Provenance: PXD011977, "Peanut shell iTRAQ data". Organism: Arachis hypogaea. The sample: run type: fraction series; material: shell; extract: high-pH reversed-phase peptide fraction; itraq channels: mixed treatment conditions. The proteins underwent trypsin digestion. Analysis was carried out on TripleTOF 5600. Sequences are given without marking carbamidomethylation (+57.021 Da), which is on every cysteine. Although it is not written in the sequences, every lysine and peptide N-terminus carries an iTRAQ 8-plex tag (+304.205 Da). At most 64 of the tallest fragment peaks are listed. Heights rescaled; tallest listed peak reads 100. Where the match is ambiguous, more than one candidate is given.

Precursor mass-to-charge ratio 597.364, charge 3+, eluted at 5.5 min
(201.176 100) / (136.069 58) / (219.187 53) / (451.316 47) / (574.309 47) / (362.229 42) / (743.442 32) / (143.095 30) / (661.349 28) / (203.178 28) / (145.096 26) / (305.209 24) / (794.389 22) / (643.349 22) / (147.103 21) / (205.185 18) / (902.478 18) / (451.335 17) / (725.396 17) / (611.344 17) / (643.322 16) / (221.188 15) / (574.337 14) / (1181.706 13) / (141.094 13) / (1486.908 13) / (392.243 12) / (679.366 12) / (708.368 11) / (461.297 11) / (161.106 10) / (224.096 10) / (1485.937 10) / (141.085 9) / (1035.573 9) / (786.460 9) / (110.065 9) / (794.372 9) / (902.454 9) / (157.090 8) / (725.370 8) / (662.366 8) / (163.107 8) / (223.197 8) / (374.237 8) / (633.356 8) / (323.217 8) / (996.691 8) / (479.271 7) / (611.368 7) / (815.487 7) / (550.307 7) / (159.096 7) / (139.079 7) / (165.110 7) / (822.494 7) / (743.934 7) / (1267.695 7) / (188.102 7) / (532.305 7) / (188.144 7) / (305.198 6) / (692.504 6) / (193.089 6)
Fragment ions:
- tag ion, 305.209
- b1, 392.243
- y1, 451.316
- b2, 479.271
- b3-H2O, 532.305
- b3, 550.307
- b4-H2O, 661.349
- b4, 679.366
- b5, 794.389
- y3, 996.691
Hits:
1. SSAEDLKK - 90%
Modified residues: only the fixed ones | Elemental formula: C57[13C]21H136N19[15N]3O24 | Matched intensity: 16% | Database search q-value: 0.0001 | Precursor neutral mass: 1789.070 Da | Residues the ladder does not order: L6-K7